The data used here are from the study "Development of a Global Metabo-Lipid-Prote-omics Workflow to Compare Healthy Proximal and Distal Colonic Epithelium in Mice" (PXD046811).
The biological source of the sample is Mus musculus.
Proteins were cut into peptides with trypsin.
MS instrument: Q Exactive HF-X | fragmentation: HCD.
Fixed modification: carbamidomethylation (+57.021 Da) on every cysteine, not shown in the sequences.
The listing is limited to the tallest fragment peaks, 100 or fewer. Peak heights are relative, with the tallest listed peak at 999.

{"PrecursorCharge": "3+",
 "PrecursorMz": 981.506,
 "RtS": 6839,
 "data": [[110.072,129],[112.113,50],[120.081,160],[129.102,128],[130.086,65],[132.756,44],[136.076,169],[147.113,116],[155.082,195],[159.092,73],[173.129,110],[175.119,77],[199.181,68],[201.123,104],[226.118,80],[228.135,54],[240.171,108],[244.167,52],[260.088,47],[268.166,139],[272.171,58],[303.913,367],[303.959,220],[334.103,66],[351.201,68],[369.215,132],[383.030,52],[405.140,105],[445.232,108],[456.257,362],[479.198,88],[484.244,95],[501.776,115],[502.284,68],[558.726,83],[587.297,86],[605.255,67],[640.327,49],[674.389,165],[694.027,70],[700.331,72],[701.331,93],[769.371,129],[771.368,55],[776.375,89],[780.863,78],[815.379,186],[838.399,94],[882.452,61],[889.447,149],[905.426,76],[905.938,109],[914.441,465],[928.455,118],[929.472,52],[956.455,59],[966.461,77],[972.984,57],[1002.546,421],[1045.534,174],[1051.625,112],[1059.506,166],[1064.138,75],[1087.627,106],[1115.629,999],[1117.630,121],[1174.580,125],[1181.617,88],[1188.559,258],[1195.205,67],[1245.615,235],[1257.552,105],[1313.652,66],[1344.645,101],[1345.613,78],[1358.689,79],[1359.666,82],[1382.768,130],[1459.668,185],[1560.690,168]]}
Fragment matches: {"b2-NH3²⁺": 120.081, "internal-PG": 155.082, "y1": 175.119, "internal-LN": 228.135, "internal-IPG": 268.166, "y2": 272.171, "internal-PGIT": 369.215, "b7²⁺": 445.232, "y4": 456.257, "internal-PGITN(deam)": 484.244, "b8²⁺": 501.776, "y5": 587.297, "y6": 701.331, "b6": 776.375, "y14²⁺": 780.863, "y7": 815.379, "b7": 889.447, "y17-H2O²⁺": 905.426, "y17-NH3²⁺": 905.938, "y17²⁺": 914.441, "y8": 928.455, "y25³⁺": 929.472, "b8": 1002.546, "b9-CH4SO": 1051.625, "y9": 1059.506, "a9": 1087.627, "b9": 1115.629, "y10": 1188.559, "y12": 1344.645, "b12": 1382.768, "y13": 1459.668, "y14": 1560.690}
Possible peptides:
* RVPFM(ox)ELIIPGITN(deam)GVEMLNNMPSPR: more likely than not, 70%
* RVP(ox)FMELIIPGITN(deam)GVEMLNNMPSPR: less likely, 25%
Localization is not certain.
From protein: Sulfotransferase 1 family member D1 (Sult1d1, Q3UZZ6)
Neutral mass: 2941.496 Da